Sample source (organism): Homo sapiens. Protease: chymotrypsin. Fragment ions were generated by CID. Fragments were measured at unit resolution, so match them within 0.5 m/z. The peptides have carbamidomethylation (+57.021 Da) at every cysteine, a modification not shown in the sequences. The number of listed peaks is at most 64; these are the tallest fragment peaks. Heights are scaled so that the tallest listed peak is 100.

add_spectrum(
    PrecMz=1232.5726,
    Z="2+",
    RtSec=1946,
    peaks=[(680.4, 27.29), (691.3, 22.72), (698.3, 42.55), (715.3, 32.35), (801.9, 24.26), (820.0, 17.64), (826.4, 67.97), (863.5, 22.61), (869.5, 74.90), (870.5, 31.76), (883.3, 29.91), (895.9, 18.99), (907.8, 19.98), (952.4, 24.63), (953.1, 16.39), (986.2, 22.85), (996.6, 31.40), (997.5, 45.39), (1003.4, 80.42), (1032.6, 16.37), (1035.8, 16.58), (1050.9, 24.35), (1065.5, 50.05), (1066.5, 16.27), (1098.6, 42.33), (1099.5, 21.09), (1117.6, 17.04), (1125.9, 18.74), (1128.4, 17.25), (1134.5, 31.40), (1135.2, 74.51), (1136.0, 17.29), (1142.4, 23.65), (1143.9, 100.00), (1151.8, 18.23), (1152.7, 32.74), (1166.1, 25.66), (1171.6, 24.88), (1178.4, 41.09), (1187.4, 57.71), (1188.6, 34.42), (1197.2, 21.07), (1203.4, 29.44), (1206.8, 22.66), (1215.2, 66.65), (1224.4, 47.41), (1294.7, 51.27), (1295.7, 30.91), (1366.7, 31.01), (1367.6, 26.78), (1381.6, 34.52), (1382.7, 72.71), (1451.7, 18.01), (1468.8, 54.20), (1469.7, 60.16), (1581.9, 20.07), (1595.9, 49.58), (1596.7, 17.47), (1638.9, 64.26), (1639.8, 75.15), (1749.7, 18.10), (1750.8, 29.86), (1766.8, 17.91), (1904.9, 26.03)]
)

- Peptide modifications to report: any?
  No reportable modification.

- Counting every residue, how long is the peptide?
  Residues: 22.

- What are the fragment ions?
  {"869.5": "y7", "997.5": "y8", "1098.6": "y9", "1294.7": "y11", "1381.6": "y12", "691.3": "y12++", "1468.8": "y13", "1581.9": "y14", "1638.9": "y15", "820.0": "y15++", "1766.8": "y16", "952.4": "y17++", "1197.2": "y21++", "698.3": "b6", "826.4": "b7", "883.3": "b8", "996.6": "b9", "1366.7": "b13", "1595.9": "b15", "1451.7": "y13-NH3", "680.4": "b6-H2O", "1065.5": "b10-H2O", "870.5": "y7 M+1", "1099.5": "y9 M+1", "1295.7": "y11 M+1", "1367.6": "b13 M+1", "1469.7": "y13 M+1", "1639.8": "y15 M+1"}

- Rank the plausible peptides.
  ACEVTHQGLSSPVTKSFNRGEC [very strong]

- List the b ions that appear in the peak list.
  b6, b7, b8, b9, b13 and b15.

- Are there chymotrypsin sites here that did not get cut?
  2 in total, after L9 and F17.

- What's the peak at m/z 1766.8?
  The peak at m/z 1766.8 is the ion y16, which here means the last 16 residues (QGLSSPVTKSFNRGEC), charge 1+.